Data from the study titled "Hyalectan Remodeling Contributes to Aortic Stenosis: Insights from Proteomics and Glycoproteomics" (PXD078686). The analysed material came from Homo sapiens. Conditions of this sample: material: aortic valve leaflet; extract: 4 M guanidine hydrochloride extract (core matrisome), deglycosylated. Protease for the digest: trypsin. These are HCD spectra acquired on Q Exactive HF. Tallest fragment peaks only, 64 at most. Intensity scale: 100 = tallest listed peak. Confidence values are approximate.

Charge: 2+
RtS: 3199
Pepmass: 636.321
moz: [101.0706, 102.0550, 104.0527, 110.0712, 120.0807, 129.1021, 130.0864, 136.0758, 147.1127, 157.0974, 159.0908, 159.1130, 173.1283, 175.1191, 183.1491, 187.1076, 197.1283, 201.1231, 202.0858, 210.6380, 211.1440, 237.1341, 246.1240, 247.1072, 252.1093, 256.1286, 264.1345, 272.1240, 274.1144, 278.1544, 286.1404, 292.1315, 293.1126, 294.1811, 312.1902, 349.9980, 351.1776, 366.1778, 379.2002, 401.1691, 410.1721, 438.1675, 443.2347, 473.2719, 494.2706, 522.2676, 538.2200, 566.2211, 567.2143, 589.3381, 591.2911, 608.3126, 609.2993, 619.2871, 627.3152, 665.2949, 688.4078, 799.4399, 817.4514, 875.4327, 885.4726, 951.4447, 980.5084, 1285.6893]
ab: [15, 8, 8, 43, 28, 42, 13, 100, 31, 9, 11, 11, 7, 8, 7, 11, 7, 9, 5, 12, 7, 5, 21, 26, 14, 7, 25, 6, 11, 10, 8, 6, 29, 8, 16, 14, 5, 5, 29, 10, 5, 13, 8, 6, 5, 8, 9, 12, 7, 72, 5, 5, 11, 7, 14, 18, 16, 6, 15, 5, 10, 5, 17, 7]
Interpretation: QYYEVPITMK
Confidence: firm, 99%
Modifications: none
Formula: C59H90N12O17S
Calculated monoisotopic mass: 1270.6268 Da
Matched intensity: 61%
Bonds covered: 7 of 9
Source protein: Coiled-coil domain-containing protein 80 (CCDC80, Q76M96)
Location: 725-734
Measured neutral mass: 1270.627 Da
Order taken from the database: Q1-Y2, P6-I7
Explained peaks: 101.0706 = a1; 102.0550 = imm. E; 104.0527 = imm. M; 129.1021 = y1-18; 130.0864 = y1-17; 136.0758 = imm. Y; 147.1127 = y1; 183.1491 = int(PI-28); 197.1283 = int(VP); 211.1440 = int(PI); 264.1345 = a2; 274.1144 = b2-18; 278.1544 = y2; 292.1315 = b2; 293.1126 = int(YE); 294.1811 = int(PIT-18); 312.1902 = int(PIT); 379.2002 = y3; 438.1675 = b3-17; 443.2347 = int(PITM); 566.2211 = b4-18; 567.2143 = b4-17; 589.3381 = y5; 627.3152 = prec-18^2; 665.2949 = b5-18; 688.4078 = y6; 799.4399 = y7-18; 817.4514 = y7; 875.4327 = b7-18; 980.5084 = y8